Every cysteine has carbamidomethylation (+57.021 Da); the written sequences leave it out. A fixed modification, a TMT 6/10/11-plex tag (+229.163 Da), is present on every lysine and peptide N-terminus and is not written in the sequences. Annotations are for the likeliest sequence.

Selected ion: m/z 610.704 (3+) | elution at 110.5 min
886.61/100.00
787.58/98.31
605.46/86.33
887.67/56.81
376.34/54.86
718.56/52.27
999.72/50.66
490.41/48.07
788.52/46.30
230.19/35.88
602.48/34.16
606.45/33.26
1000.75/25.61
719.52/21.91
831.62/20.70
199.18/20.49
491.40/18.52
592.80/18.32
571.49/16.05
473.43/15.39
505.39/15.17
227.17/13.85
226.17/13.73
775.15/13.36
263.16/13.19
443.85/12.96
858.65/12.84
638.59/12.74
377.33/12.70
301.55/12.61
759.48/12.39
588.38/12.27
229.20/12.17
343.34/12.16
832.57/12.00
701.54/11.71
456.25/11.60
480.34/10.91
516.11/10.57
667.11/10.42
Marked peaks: 343.34: b1, 376.34: y1, 377.33: y1 iso1, 443.85: b6^2+, 490.41: y2, 491.40: y2 iso1, 571.49: b3, 588.38: y3-NH3, 605.46: y3, 606.45: y3 iso1, 701.54: y4-NH3, 718.56: y4, 719.52: y4 iso1, 787.58: b5, 788.52: b5 iso1, 831.62: y5, 832.57: y5 iso1, 886.61: b6, 887.67: b6 iso1, 999.72: b7, 1000.75: b7 iso1
First choice: ILDSEVLLIDNK
How sure: very high
Modifications: only the fixed ones; Intensity explained: 73%; Backbone bonds with an ion: 9 of 11; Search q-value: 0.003; Protein match: DNA ligase 3 (LIG3, P49916); Protein positions: 556-567; Protein's organism: Homo sapiens; Observed mass: 1829.090 Da; Termini: one end was not made by the enzyme

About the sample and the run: The sample under study is from Homo sapiens. Protease: trypsin. The fragmentation method was HCD, and the measurements were made on Orbitrap Fusion. Fragment masses are of low resolution, good to about 0.5 m/z.